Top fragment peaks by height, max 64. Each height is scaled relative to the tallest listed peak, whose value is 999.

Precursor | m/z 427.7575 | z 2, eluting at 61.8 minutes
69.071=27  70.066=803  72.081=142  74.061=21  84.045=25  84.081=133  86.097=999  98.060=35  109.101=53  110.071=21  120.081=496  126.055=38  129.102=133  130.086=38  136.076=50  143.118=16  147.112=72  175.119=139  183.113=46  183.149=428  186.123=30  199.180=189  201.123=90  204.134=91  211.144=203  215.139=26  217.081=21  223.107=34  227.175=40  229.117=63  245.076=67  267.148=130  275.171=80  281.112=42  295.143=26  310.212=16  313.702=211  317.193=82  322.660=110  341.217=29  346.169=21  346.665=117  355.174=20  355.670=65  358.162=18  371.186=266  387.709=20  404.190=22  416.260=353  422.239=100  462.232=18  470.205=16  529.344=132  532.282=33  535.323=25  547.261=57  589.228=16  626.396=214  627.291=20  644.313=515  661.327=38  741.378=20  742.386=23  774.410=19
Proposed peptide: IDPIVAAR
Est. probability: 99%
Modifications: none | Chemical formula: C38H67N11O11 | Theoretical neutral mass: 853.5022 Da | Precursor error: -2.0 ppm | Matched intensity: 52% | Bond coverage: 5 of 7 | Protein: RNA-binding protein MRN1 (MRN1, Q08925) | Protein's organism: Saccharomyces cerevisiae
Peaks accounted for:
86.097,immonium L/I
70.066,immonium P
183.149,internal PI-CO
416.260,y4+
626.396,y6+
313.702,y6++
211.144,internal PI
72.081,immonium V
175.119,y1+
529.344,y5+
201.123,a2+
317.193,y3+
229.117,b2+
310.212,internal PIV

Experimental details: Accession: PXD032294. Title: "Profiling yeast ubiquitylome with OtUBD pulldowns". The sample was obtained from Saccharomyces cerevisiae. The sample: material: whole cell lysate, affinity pulldown eluate; medium: YPD; time: mid-exponential phase. Peptides were produced with trypsin as the protease. Note that the instrument was Q Exactive.